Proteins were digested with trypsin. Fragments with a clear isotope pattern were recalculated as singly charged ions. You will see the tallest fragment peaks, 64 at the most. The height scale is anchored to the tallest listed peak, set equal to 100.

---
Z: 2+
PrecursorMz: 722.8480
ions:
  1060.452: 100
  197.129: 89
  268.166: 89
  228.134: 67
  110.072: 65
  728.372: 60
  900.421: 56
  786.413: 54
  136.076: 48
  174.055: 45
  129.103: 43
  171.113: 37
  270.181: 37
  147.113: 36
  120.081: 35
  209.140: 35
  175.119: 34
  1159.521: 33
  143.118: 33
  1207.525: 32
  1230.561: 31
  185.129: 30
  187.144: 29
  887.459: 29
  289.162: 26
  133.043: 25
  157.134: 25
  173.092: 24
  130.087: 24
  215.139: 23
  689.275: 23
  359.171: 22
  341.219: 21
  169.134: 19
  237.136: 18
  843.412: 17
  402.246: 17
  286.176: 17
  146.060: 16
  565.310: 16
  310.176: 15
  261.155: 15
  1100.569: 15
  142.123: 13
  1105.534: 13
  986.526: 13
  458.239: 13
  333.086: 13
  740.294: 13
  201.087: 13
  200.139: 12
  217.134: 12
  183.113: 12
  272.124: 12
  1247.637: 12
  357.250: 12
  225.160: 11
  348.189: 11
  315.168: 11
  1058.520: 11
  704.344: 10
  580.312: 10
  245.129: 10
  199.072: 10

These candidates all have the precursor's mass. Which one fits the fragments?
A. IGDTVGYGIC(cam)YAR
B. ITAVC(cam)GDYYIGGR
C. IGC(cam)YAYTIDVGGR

Candidate B: ITAVC(cam)GDYYIGGR.

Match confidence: 99%
Fragment assignments:
133.043,imm(C(cam))
136.076,imm(Y)
175.119,y1
187.144,a2
197.129,b2-H2O
215.139,b2
228.134,int IGG
268.166,b3-H2O
286.176,b3
289.162,y3
333.086,int C(cam)GD
402.246,y4
565.310,y5
728.372,y6
900.421,y8
1060.452,y9
1159.521,y10
1230.561,y11